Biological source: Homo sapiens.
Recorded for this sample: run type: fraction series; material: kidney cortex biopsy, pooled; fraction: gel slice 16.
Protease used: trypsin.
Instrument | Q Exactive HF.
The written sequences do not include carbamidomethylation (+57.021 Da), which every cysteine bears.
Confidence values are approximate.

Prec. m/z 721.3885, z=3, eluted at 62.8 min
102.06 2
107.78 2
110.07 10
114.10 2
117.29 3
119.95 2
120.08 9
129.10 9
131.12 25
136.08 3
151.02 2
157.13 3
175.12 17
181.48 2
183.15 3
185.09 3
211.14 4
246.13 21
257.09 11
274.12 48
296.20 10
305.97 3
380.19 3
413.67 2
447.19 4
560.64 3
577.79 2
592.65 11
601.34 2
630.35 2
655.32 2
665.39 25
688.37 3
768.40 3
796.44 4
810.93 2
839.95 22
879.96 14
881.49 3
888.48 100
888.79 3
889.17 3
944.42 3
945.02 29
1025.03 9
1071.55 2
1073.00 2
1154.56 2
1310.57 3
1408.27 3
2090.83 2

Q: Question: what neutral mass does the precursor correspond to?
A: It comes to 2161.144 Da, via (m/z − 1.00728) × 3.

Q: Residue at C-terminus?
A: Arginine, i.e. R.

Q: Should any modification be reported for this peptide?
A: Nope.

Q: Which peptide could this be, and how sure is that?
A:
1. LCLPSFDKLELLECIRR | 99%

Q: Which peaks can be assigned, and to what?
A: 175.12 is y1 +R; 601.34 is y9(2+); 665.39 is y10(2+) +K; 796.44 is y12(2+) +FD; 839.95 is y13(2+) +S; 888.48 is y14(2+) +P; 592.65 is y14(3+); 945.02 is y15(2+) +L; 630.35 is y15(3+); 1025.03 is y16(2+) +C; 274.12 is b2 +LC; 1071.55 is y8-NH3; 879.96 is y14-NH3(2+); 246.13 is a2; 183.15 is int. LP-CO; 185.09 is int. PS; 211.14 is int. LP; 447.19 is int. PSFD; 688.37 is int. PSFDKL; 102.06 is immonium E; 120.08 is immonium F